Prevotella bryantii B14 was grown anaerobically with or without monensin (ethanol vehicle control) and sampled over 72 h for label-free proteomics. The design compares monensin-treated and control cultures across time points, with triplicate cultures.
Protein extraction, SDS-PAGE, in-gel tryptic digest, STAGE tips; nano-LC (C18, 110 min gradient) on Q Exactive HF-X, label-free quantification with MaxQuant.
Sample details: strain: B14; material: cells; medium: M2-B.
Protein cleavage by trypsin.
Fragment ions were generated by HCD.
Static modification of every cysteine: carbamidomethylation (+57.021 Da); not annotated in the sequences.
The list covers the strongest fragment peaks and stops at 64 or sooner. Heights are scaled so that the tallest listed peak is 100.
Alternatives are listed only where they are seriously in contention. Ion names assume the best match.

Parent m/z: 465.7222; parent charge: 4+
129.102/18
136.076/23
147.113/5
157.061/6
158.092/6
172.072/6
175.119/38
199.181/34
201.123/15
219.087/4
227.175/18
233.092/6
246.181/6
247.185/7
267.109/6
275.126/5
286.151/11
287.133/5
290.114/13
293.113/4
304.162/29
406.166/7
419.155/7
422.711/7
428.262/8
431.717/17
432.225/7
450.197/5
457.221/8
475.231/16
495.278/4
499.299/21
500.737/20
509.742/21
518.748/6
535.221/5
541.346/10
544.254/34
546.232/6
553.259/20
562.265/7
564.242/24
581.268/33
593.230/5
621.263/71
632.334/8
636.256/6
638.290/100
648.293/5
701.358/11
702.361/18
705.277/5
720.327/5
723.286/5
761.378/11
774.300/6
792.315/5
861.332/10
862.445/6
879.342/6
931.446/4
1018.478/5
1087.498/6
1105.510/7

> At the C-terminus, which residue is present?
Residue: arginine (R).

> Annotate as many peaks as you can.
y1 +R (175.119) | y2 +E (304.162) | y4 +NY (581.268) | y5 +G (638.290) | b2 +IL (227.175) | b4 +MH (495.278) | b5 +H (632.334) | b6 +E (761.378) | b7++ +T (431.717) | b8++ +S (475.231) | b9++ +S (518.748) | b10++ +S (562.265) | y1-NH3 (158.092) | y2-H2O (286.151) | y2-NH3 (287.133) | y3-NH3 (450.197) | y4-NH3 (564.242) | y5-NH3 (621.263) | y6-NH3 (720.327) | b7-H2O++ (422.711) | b8-H2O (931.446) | b9-H2O (1018.478) | b9-H2O++ (509.742) | b10-H2O (1105.510) | b10-H2O++ (553.259) | a2 (199.181) | int. GN (172.072) | int. HE (267.109) | int. HH (275.126) | int. YE (293.113) | int. MHH (406.166) | imm Y (136.076)

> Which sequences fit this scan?
  ILMHHETSSSVGNYER	0.99

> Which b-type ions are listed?
b2, b4, b5, b6, b7, b8, b9 and b10.